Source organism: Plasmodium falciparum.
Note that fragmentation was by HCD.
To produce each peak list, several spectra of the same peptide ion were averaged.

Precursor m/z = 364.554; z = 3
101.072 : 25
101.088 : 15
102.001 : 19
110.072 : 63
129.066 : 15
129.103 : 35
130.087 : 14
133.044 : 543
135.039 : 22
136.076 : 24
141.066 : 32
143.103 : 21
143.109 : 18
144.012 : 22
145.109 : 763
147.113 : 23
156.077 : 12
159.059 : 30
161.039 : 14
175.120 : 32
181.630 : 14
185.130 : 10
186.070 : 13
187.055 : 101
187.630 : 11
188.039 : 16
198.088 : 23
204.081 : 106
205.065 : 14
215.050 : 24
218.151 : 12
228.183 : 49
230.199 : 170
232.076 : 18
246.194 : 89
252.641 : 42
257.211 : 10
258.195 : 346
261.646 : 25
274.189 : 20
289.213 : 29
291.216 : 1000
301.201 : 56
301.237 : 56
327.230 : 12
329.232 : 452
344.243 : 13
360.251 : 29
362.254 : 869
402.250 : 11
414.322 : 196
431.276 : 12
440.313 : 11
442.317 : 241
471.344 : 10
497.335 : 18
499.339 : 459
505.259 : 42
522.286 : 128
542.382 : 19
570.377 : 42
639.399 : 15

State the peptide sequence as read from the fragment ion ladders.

The precursor sits at m/z 364.554 with charge 3+, so the neutral mass is 1090.640 Da.

y ladder (C-terminus first), start = water + proton (19.018):
y1 291.216: +272.198 = K(+144.10)
y2 362.254: +71.038 = A
y? 522.286: +160.032 = a gap that may be C + G (this step gives no order)
Gap between the last y ion and the whole peptide (MH+): 569.36 = a gap that this step does not resolve

Start at 1.007 (a proton) and follow the b series from the N-terminus:
b1 258.195: +257.188 = L/I with the terminal +144.10
b2 329.232: +71.037 = A
b3 442.317: +113.085 = L/I
b4 499.339: +57.022 = G
b5 570.377: +71.038 = A
Difference between MH+ less water and the last b ion: 503.26 = a gap that this step does not resolve

Result: [iTRAQ4plex]-LALGA[160.032 Da]AK[iTRAQ4plex], incomplete where a mass is shown. Read L as L or I.

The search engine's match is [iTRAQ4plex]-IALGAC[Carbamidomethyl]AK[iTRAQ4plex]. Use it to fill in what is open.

- C[Carbamidomethyl]: calculated 160.031, observed 160.032
Calculated mass 1090.641 Da; observed 1090.640 Da.

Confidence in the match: very strong
Ion assignments:
| m/z | ion |
|---|---|
| 291.216 | y1 |
| 362.254 | y2 |
| 145.109 | tag ion |
| 133.044 | immonium C(cam) |
| 499.339 | b4 |
| 329.232 | b2 |
| 258.195 | b1 |
| 442.317 | b3 |
| 414.322 | a3 |
| 230.199 | a1 |
| 522.286 | y3 |
| 204.081 | internal-AC[Carbamidomethyl]-CO |
| 301.237 | a2 |
| 570.377 | b5 |
| 505.259 | y3-NH3 |
| 101.072 | internal-GA-CO |
| 261.646 | y3++ |
| 274.189 | y1-NH3 |
| 542.382 | a5 |
| 232.076 | internal-AC[Carbamidomethyl] |
| 129.066 | internal-GA |
| 181.630 | y2++ |
| 344.243 | y2-H2O |
| 471.344 | a4 |
| 185.130 | internal-AL |